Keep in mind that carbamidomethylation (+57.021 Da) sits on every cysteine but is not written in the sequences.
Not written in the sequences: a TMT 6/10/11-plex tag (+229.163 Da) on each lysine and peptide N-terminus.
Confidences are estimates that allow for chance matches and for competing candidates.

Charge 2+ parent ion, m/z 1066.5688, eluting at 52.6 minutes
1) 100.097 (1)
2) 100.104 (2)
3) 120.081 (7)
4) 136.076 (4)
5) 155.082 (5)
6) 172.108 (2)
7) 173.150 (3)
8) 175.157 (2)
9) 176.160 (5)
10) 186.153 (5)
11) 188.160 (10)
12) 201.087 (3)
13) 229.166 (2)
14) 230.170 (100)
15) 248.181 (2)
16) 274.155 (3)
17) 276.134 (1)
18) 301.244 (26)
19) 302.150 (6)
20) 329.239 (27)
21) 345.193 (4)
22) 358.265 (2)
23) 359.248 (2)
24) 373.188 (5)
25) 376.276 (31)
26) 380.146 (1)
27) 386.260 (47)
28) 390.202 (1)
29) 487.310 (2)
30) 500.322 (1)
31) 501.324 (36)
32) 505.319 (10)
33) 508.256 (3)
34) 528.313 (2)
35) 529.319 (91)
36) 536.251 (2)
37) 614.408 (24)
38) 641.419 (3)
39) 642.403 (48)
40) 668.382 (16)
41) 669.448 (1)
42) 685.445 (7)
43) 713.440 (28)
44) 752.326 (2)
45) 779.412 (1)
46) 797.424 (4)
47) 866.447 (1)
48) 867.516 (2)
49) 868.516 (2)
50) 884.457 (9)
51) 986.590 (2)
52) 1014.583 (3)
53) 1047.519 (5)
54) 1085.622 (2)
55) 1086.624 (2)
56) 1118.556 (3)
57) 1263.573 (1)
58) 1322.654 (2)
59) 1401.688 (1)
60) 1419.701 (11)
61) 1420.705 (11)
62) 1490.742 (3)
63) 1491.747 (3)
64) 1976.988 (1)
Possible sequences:
  VGE[+14.0157]IAPGFAYSEYEK: high, 90%
Molecular formula: C94[13C]8H152N18[15N]2O29
Calculated monoisotopic mass: 2131.1243 Da
Error: -0.6 ppm
Matched intensity: 91%
From protein: Titin (Ttn, A2ASS6)
Residues: 1204-1218
Observed mass: 2131.123 Da
Stretches of unproven order: none
Assignments: y1+ 376.276, y2+ 505.319, y3+ 668.382, y4+ 797.424, y5+ 884.457, y6+ 1047.519, y7+ 1118.556, y9+ 1322.654, y10+ 1419.701, y11+ 1490.742, b1+ 329.239, b2+ 386.260, b3+ 529.319, b4+ 642.403, b5+ 713.440, b7+ 867.516, b8+ 1014.583, b9+ 1085.622, y1-NH3+ 359.248, y2-H2O+ 487.310, y4-H2O+ 779.412, y5-H2O+ 866.447, y10-H2O+ 1401.688, a1+ 301.244, a2+ 358.265, a3+ 501.324, a4+ 614.408, a5+ 685.445, a8+ 986.590, PG internal 155.082, GE[+14.0157] internal 201.087, GFA internal 276.134, PGF internal 302.150, APGF internal 373.188, YSE internal 380.146, PGFAY internal 536.251, Imm-F 120.081, Imm-Y 136.076, intact tag 230.170, b7+ iso1 868.516, b9+ iso1 1086.624, y10+ iso1 1420.705, y11+ iso1 1491.747

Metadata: Biological source: Mus musculus. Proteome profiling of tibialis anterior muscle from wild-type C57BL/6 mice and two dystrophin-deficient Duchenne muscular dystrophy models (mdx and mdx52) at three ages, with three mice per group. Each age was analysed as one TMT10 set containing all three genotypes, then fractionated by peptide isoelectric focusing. Recorded for this sample: strain: C57BL/6 background; material: tibialis anterior muscle; health: mixed: healthy and Duchenne muscular dystrophy models; time: 16 weeks of age; multiplexed genotypes: wild type, mdx, mdx52 (3 mice each); fraction: IEF fraction 63. Proteolysis was carried out with trypsin. Note that the data were acquired on Q Exactive with HCD fragmentation.